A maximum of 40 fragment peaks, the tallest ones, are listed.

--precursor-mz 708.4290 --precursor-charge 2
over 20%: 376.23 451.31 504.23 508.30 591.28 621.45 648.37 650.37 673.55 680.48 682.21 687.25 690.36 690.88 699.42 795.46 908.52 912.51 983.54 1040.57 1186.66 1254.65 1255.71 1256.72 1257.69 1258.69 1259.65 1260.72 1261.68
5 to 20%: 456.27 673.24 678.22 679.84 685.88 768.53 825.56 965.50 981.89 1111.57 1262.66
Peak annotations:
* 451.31 = y1 +K[+304.2071]
* 508.30 = y2 +G
* 621.45 = y3 +L
* 768.53 = y4 +F
* 825.56 = y5 +G
* 912.51 = y6 +S
* 983.54 = y7 +A
* 1040.57 = y8 +G
* 376.23 = b1 +[+304.2071]-A
* 504.23 = b3 +GA
* 591.28 = b4 +S
* 648.37 = b5 +G
* 795.46 = b6 +F
* 908.52 = b7 +L
* 965.50 = b8 +G
* 699.42 = parent-H2O^2
Candidate: [+304.2071]-AGASGFLGK[+304.2071]
Assignment confidence: 0.99
PTMs: a TMTpro tag on the N-terminus and a TMTpro tag on K9 | Calculated monoisotopic mass: 1414.8429 Da | Mass error: +0.4 ppm | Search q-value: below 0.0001 | Measured neutral mass: 1414.843 Da

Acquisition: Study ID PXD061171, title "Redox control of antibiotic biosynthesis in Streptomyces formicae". Taxonomy: Streptomyces formicae. Recorded for this sample: material: whole-cell biomass; medium: SFM agar; time: 5 days growth. The peptides come from proteins digested with trypsin. MS2 spectra: CID, acquired on Orbitrap Eclipse. Fragment m/z values are accurate only to about 0.5.